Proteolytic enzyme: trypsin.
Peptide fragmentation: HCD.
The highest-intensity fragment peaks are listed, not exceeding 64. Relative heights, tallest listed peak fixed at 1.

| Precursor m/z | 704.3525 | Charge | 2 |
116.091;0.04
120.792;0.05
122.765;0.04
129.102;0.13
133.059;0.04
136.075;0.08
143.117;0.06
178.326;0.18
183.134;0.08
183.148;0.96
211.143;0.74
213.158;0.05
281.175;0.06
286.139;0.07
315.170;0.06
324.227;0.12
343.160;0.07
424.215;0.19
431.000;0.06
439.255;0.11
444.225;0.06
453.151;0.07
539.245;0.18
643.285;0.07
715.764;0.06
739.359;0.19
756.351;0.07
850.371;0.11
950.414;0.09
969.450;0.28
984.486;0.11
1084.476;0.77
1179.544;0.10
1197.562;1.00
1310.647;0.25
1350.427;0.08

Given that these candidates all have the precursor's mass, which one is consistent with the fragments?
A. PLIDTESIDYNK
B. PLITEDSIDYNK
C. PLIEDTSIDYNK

Candidate A: PLIDTESIDYNK.

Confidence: almost certain, 99%
Explained peaks:
- 424.215: y3 +YNK
- 539.245: y4 +D
- 739.359: y6 +SI
- 969.450: y8 +TE
- 1084.476: y9 +D
- 1197.562: y10 +I
- 1310.647: y11 +L
- 211.143: b2 +PL
- 324.227: b3 +I
- 439.255: b4 +D
- 984.486: b9
- 129.102: y1-H2O
- 1179.544: y10-H2O
- 183.148: a2
- 136.075: immonium Y